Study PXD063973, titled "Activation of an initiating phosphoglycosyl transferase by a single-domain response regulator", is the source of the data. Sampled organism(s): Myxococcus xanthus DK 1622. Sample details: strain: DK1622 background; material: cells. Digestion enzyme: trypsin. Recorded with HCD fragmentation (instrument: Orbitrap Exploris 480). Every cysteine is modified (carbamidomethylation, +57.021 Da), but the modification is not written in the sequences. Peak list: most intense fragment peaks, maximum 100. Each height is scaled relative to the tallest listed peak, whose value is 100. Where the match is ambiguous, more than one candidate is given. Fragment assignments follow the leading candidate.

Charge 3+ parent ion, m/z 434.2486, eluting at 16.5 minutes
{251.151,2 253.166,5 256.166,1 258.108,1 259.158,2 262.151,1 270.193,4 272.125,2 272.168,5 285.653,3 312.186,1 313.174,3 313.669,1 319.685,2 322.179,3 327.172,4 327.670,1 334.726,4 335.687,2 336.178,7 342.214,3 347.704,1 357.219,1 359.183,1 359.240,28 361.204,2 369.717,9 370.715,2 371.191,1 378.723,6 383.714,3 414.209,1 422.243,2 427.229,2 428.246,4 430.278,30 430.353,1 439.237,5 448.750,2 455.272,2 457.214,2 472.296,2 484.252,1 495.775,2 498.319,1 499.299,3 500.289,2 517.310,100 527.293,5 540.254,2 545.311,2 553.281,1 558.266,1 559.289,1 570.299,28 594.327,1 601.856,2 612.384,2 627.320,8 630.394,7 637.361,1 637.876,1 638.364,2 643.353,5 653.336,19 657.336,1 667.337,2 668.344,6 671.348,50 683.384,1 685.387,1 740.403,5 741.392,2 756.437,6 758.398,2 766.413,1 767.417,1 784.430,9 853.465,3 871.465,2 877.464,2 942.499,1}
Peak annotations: {"359.24": "y3", "430.28": "y4", "517.31": "y5", "259.16": "y5++", "630.39": "y6", "594.33": "y11++", "270.19": "b2", "455.27": "b4", "570.30": "b5", "285.65": "b5++", "671.35": "b6", "336.18": "b6++", "784.43": "b7", "871.47": "b8", "942.50": "b9", "342.21": "y3-NH3", "499.30": "y5-H2O", "612.38": "y6-H2O", "357.22": "y7-H2O++", "253.17": "b2-NH3", "653.34": "b6-H2O", "327.17": "b6-H2O++", "383.71": "b7-H2O++", "427.23": "b8-H2O++", "643.35": "a6", "756.44": "a7", "428.25": "parent-H2O+++", "256.17": "internal AIA", "457.21": "internal RQGD"}
Leading candidate: IRQGDTLSAIAR (prob. 99%)
Molecular formula: C54H97N19O18
Calculated monoisotopic mass: 1299.7259 Da
Bonds covered: 8 of 11
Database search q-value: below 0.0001
Taxon: Myxococcus xanthus
Order not fixed by the main ion series: Q3-G4, I10-R12